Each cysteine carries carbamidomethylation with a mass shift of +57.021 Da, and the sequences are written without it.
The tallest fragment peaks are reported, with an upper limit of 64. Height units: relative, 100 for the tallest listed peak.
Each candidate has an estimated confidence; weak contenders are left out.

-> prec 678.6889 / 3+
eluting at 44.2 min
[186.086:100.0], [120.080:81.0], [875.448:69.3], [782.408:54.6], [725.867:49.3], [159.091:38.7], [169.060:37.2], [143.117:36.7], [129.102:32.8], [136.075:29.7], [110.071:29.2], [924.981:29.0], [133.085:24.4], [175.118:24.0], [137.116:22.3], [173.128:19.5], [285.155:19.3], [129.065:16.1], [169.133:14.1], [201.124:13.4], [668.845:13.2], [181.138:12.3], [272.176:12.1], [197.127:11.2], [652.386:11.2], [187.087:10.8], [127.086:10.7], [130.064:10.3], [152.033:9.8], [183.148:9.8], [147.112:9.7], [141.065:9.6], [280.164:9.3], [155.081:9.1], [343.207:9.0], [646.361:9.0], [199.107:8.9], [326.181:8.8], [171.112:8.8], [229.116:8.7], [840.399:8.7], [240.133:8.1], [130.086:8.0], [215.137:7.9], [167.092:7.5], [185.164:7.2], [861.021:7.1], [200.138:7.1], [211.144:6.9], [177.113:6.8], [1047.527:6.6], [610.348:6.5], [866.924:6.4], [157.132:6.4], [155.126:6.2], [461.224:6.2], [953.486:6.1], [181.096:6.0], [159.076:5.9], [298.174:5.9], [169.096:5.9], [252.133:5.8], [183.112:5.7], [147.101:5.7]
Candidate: GQVWINGFNLGRYWPAR
Reliability: fairly high
Other possibilities: none
Theoretical neutral mass: 2033.0384 Da | Share of listed intensity explained: 57% | Bond coverage: 7 of 16 | Organism: Homo sapiens
Peak annotations: 120.080 immonium F, 136.075 immonium Y, 143.117 int(LG-CO), 159.091 immonium W, 169.060 b2-NH3, 169.096 int(PA), 171.112 int(LG), 175.118 y1, 186.086 b2, 187.087 b2 M+1, 285.155 b3, 326.181 y3-NH3, 343.207 y3, 668.845 y11(2+), 725.867 y12(2+), 782.408 y13(2+), 875.448 y14(2+), 924.981 y15(2+)

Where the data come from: Species: Homo sapiens. Sample details: material: primary proximal tubular epithelial cells; method: SILAC spike-in (heavy reference), Q Exactive. Precursors were fragmented using HCD.